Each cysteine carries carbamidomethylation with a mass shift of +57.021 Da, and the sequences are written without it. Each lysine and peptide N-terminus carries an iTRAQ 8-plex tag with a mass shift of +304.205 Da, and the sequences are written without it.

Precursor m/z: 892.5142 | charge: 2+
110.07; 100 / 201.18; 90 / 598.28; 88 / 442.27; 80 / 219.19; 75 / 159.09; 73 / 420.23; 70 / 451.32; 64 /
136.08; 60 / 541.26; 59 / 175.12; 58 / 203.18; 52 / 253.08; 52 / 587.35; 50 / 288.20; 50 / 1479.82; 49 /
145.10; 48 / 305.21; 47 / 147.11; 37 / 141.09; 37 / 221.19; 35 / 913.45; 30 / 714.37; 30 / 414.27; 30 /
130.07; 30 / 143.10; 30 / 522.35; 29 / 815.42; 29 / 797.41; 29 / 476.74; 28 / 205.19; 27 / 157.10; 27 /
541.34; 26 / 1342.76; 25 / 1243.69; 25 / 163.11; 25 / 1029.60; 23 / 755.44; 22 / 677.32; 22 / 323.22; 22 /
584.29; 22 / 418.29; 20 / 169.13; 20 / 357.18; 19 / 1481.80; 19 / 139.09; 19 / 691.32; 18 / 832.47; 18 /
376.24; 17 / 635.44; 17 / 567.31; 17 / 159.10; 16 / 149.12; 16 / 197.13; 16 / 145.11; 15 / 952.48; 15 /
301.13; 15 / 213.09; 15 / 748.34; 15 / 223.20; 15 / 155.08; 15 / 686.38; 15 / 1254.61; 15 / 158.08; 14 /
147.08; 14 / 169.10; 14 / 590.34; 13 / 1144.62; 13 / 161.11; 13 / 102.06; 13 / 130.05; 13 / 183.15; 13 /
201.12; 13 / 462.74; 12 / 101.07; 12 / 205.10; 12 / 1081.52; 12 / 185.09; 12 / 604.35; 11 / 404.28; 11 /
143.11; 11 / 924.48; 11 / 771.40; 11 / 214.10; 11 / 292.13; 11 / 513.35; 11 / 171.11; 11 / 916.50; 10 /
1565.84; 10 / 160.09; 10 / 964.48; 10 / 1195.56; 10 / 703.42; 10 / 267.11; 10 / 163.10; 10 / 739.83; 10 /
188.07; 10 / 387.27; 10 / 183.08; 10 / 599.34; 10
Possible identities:
#1 HVVDILTDVAEIR, 99%
Modifications: only the fixed ones
Calculated mass: 1783.0147 Da
Mass error: -0.5 ppm
Backbone bonds with an ion: 8 of 12
Protein: Protein singed wings 2 (C7M84_018789, A0A3R7PYA6)
Protein's organism: Penaeus vannamei
Measured neutral mass: 1783.014 Da
Order taken from the database: L6-D8, V9-E11
Peak identities: 102.06 imm E, 110.07 imm H, 175.12 y1+, 288.20 y2+, 414.27 a1+, 442.27 b1+, 513.35 a2+, 541.34 b2+, 587.35 y5+, 590.34 b8-H2O++, 599.34 b8++, 755.44 b4+, 916.50 y8+, 1029.60 y9+, 1144.62 y10+, 1243.69 y11+, 1342.76 y12+

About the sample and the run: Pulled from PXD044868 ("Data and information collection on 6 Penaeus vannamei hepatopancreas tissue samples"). The sample comes from Penaeus vannamei. Cleaved with trypsin. MS instrument: Q Exactive HF.